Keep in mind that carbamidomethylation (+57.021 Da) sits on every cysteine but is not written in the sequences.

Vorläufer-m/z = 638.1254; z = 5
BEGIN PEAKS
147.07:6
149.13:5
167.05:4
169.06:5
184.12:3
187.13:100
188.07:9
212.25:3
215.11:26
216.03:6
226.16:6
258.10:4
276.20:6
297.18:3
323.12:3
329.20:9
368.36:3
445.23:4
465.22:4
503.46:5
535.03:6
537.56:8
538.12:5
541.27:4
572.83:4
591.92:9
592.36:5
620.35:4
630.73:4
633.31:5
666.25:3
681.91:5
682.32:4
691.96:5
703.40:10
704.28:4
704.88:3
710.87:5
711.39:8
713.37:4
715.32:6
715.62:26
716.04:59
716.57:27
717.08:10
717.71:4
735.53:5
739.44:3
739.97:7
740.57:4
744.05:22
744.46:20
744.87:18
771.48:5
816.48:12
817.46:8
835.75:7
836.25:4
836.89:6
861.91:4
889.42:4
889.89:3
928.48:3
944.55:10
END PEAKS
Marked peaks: [(147.07, "y1 +K"), (276.20, "y2 +E"), (503.46, "y4 +LN"), (703.40, "y6 +AE"), (816.48, "y7 +L"), (944.55, "y8 +Q"), (591.92, "y10^2+ +TH"), (716.04, "y19^3+"), (215.11, "b2 +DV"), (329.20, "b3 +N"), (682.32, "b7"), (740.57, "b14^2+"), (465.22, "b5-18"), (187.13, "a2"), (744.05, "y20-18^3+ or y20-17^3+"), (704.28, "y6 M+1"), (817.46, "y7 M+1")]
Peptide: DVNPGAKEETPGQRPVVTETHQLAELNEK, probability 99%
Mods: none
Formula: C135H220N40O49
Calculated monoisotopic mass: 3185.5953 Da
Precursor mass error: -1.5 ppm
Backbone bonds with an ion: 12 of 28
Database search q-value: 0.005
Taxon: Mus musculus
Neutral mass: 3185.591 Da

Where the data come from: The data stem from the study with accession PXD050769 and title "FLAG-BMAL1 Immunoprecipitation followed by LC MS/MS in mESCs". Organism of origin: Mus musculus. The sample: strain: embryonic stem cells; material: nuclear extract; genotype: FLAG-BMAL1 expressing; treatment: anti-FLAG immunoprecipitation; extract: anti-FLAG pull-down, on-bead tryptic digest. Cleaved with trypsin. Spectra were acquired by HCD fragmentation; the instrument was LTQ Orbitrap. Fragment m/z values are accurate only to about 0.5.